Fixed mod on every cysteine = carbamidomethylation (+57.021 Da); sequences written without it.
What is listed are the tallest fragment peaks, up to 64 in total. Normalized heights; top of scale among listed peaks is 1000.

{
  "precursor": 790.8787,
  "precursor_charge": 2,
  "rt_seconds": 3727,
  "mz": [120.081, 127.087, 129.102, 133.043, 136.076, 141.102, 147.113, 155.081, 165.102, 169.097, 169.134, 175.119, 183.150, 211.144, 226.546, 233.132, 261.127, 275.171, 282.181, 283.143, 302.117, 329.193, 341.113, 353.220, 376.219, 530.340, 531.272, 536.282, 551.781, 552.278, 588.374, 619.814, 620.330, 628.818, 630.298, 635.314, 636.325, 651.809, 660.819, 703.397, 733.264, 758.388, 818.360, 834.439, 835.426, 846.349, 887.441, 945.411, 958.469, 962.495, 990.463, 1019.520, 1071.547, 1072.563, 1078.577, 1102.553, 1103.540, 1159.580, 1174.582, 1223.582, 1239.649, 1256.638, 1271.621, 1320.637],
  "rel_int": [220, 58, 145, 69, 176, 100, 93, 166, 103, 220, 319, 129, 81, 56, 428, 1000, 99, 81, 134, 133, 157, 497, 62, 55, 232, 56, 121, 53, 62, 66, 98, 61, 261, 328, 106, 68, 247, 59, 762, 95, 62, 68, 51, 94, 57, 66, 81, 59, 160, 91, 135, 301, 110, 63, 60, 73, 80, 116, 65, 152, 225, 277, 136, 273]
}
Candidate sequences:
1. M[Oxidation]IPGM[Oxidation]GGAMDLVTGAK (99%)
Elemental formula: C65H113N17O22S3
Precursor mass error: +1.3 ppm
Explained intensity: 45%
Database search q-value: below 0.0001
Source protein: 3-oxoacid CoA-transferase, B subunit (Ferpe_0537, H9UAY2)
Protein's organism: Fervidobacterium pennivorans
Observed mass: 1579.743 Da
Order taken from the database: M1-I2, G4-M5, G7-A8, L11-V12, G14-A15
Ion assignments: a2 233.132, y14(2+) 660.819, y14-CH4SO(2+) 628.818, y11 1019.520, y14-CH4SO 1256.638, y14 1320.637, y4 376.219, PGM[Oxidation] internal 302.117, y13 1223.582, y1-H2O 129.102, y13-CH4SO 1159.580, b2 261.127, y6 588.374, y7 703.397, y8 834.439, y1 147.113, y10 962.495, y3 275.171, y12-CH4SO 1102.553, y14-H2O(2+) 651.809

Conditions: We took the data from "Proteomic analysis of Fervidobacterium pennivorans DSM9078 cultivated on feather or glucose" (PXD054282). Species sampled: Fervidobacterium pennivorans DSM 9078. The sample: strain: DSM 9078; genome: CP003260. The peptides result from digestion with trypsin. Spectra from Orbitrap Exploris 480.